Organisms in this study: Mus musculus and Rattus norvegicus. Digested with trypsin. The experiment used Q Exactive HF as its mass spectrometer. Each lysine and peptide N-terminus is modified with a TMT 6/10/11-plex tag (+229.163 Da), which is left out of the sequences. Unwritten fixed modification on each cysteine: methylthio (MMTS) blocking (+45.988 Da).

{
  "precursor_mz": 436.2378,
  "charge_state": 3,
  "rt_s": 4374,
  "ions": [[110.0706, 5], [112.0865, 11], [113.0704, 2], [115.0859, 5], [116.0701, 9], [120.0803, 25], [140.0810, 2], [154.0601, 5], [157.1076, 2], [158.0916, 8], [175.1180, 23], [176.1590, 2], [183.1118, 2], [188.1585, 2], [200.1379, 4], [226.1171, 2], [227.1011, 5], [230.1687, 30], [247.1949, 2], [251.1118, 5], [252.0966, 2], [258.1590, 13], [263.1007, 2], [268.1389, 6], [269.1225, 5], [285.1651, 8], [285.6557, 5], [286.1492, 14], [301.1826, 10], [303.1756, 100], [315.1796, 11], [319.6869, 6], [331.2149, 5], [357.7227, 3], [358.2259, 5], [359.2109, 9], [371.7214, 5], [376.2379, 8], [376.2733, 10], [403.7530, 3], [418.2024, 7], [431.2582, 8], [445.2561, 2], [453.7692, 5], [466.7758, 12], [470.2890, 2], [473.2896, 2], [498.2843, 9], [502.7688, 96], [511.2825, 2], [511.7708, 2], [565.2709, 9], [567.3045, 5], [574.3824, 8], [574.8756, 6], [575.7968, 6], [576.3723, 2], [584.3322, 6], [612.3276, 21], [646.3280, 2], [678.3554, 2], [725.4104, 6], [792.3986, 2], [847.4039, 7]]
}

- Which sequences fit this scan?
  1) ERNIFDQR (near certain, 99%)

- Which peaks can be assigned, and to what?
  Imm-R-NH3 (112.0865) | Imm-F (120.0803) | y1-H2O (157.1076) | y1-NH3 (158.0916) | y1 (175.1180) | whole tag (230.1687) | b2++ (258.1590) | FD internal (263.1007) | y2-H2O (285.1651) | y2-NH3 (286.1492) | y2 (303.1756) | b3++ (315.1796) | a1 (331.2149) | b1 (359.2109) | b4++ (371.7214) | y3 (418.2024) | b5++ (445.2561) | b2-NH3 (498.2843) | b6++ (502.7688) | y4 (565.2709) | b3-NH3 (612.3276) | y5 (678.3554) | b4-NH3 (725.4104) | y6 (792.3986)

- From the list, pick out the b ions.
  b1, b2, b3, b4, b5 and b6.

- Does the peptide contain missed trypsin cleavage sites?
  1 left uncut: after R2.

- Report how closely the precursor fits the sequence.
  Computed m/z 436.2404, giving -5.9 ppm error.